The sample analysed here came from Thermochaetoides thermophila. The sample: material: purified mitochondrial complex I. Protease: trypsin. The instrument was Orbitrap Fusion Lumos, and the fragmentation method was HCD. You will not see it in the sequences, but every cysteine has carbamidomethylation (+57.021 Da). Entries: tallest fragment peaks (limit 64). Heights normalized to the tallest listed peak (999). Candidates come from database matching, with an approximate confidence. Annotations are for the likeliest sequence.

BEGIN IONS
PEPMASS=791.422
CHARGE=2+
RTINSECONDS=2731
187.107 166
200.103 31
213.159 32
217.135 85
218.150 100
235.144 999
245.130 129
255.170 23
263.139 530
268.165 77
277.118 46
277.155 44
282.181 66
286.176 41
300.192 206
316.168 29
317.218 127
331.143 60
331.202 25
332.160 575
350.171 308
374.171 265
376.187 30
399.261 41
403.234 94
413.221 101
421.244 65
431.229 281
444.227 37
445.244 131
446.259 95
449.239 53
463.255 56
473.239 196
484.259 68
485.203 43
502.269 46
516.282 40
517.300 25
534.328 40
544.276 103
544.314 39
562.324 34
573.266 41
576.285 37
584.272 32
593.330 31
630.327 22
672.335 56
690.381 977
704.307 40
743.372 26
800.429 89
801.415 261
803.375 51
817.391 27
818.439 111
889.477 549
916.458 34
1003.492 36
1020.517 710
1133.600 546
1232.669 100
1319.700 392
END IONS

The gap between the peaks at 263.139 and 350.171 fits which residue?
The match is serine (S): gap 87.032, residue mass 87.032.

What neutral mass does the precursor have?
With 1.00728 as the proton mass, (m/z − 1.00728) × 2 = 1580.829 Da.

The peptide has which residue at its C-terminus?
K, that is, lysine.

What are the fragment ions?
218.150 y2 +AK, 317.218 y3 +V, 446.259 y4 +E, 593.330 y5 +F, 690.381 y6 +P, 818.439 y7 +Q, 889.477 y8 +A, 445.244 y8++, 1020.517 y9 +M, 1133.600 y10 +L, 1232.669 y11 +V, 1319.700 y12 +S, 263.139 b2 +YV, 350.171 b3 +S, 449.239 b4 +V, 562.324 b5 +L, 300.192 y3-NH3, 800.429 y7-H2O, 801.415 y7-NH3, 1003.492 y9-NH3, 245.130 b2-H2O, 332.160 b3-H2O, 431.229 b4-H2O, 544.314 b5-H2O, 235.144 a2, 421.244 a4, 534.328 a5, 187.107 int. VS, 200.103 int. AQ, 213.159 int. VL, 268.165 int. VSV-H2O, 277.118 int. FE, 286.176 int. VSV, 316.168 int. LMA, 331.143 int. MAQ, 374.171 int. PFE, 376.187 int. FEV, 399.261 int. VSVL, 444.227 int. LMAQ, 473.239 int. PFEV, 544.276 int. PFEVA

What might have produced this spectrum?
YVSVLMAQPFEVAK
Match probability: 99%

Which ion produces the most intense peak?
m/z 235.144 represents a2, namely the first 2 residues (YV), charge 1+, minus CO.

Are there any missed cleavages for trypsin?
No missed cleavages.